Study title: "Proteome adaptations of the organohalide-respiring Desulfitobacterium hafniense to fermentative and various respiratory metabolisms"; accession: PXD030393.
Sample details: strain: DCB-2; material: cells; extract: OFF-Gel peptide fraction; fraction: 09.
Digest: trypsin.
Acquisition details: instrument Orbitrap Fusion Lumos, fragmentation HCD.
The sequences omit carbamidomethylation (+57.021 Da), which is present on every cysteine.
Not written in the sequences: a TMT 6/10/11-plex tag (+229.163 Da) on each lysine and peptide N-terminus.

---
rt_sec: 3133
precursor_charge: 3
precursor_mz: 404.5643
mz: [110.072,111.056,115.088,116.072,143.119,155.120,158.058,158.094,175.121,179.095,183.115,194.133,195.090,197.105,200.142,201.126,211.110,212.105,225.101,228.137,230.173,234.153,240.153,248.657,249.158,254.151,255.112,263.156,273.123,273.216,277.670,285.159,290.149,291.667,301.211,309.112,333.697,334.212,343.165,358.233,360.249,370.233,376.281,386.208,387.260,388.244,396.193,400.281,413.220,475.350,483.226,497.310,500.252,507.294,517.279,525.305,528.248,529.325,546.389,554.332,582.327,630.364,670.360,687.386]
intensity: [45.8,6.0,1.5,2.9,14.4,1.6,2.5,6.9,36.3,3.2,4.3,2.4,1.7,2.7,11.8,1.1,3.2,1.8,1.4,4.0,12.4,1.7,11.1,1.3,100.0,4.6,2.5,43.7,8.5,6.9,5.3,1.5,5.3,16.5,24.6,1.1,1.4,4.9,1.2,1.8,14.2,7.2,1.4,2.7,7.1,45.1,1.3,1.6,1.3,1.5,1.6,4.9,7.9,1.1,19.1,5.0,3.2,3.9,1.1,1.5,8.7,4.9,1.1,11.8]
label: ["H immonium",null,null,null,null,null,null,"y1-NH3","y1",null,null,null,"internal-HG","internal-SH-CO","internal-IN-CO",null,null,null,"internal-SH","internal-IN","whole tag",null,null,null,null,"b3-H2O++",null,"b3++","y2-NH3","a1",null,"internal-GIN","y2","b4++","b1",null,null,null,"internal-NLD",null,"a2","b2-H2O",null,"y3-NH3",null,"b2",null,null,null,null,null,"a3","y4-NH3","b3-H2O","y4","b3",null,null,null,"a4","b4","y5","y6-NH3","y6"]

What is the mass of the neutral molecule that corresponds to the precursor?
Mass (neutral) 1210.671 Da, computed as (m/z − 1.00728) × 3.

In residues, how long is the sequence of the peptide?
The peptide is 9 residues long.

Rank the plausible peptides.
{"ASHGINLDR": 0.99}

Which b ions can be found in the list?
b1, b2, b3 and b4.

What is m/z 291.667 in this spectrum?
m/z 291.667, ion b4++, the first 4 residues (ASHG), charge 2+.

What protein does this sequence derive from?
Large ribosomal subunit protein bL9 (rplI, B8G0I9), residues 104 to 112.